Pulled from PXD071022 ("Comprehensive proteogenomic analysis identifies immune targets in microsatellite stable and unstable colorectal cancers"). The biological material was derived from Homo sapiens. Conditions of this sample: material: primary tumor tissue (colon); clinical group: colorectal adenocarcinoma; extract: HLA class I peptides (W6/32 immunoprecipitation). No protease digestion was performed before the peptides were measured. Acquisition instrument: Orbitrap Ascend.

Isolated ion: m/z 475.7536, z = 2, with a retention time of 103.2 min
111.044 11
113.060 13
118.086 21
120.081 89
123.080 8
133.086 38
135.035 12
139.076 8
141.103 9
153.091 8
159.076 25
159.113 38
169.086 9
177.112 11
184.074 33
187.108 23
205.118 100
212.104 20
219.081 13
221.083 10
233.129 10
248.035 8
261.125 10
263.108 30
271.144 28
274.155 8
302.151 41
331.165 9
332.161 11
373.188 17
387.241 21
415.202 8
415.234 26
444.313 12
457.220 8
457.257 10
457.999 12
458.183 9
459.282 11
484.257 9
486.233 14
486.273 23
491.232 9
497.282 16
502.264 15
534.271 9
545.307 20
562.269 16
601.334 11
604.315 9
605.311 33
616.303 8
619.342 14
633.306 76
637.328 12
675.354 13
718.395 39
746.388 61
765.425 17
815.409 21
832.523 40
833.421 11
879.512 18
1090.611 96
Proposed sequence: APYPGFLSV (confidence 0.98)
Modifications: none
Formula: C47H67N9O12
Monoisotopic mass: 949.4909 Da
Mass error: +1.8 ppm
Intensity explained: 46%
Bonds covered: 5 of 8
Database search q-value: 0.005
Protein: Serine/threonine-protein kinase N3 (PKN3, Q6P5Z2)
Position in protein: 776-784
Residues whose order the peaks leave open: A1-Y3, P4-G5
Fragment assignments: 118.086: y1 | 120.081: immonium F | 141.103: a2 | 187.108: y2-H2O | 205.118: y2 | 302.151: int PGF | 332.161: b3 | 415.234: int PGFL | 486.233: b5 | 502.264: int PGFLS | 562.269: int PYPGF | 601.334: y6-H2O | 605.311: a6 | 619.342: y6 | 633.306: b6 | 675.354: int PYPGFL | 718.395: a7 | 746.388: b7 | 815.409: b8-H2O | 833.421: b8